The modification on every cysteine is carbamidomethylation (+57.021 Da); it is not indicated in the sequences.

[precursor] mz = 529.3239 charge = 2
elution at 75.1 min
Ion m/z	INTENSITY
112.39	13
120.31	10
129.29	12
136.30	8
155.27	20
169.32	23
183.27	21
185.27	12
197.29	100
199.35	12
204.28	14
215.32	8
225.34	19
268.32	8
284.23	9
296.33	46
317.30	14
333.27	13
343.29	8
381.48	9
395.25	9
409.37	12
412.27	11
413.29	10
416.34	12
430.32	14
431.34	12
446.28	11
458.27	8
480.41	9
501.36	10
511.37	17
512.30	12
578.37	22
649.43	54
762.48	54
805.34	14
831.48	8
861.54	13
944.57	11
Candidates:
  (+26)-LGVIAFNLGK (confidence 85%)
Modified residues: an acetaldehyde adduct on the N-terminus; Theoretical neutral mass: 1056.6332 Da; Error: +0.1 ppm; Intensity explained: 54%; Bonds covered: 7 of 9; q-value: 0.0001; Precursor neutral mass: 1056.633 Da; Residues the ladder does not order: L1-G2, G9-K10
Ion assignments: [(169.32, "a2"), (197.29, "b2"), (204.28, "y2"), (268.32, "a3"), (296.33, "b3"), (317.30, "y3"), (409.37, "b4"), (431.34, "y4"), (480.41, "b5"), (578.37, "y5"), (649.43, "y6"), (762.48, "y7"), (861.54, "y8")]

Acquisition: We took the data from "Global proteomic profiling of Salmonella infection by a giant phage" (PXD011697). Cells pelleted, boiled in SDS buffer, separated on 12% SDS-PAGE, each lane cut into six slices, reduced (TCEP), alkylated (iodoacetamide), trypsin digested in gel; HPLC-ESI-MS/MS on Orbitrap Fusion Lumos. Sample details: organism: Salmonella enterica serovar Typhimurium; material: cells; medium: M9CA medium with glucose. The digest was prepared with trypsin. The measurements were made on Orbitrap Fusion Lumos. Fragment masses are of low resolution, good to about 0.5 m/z.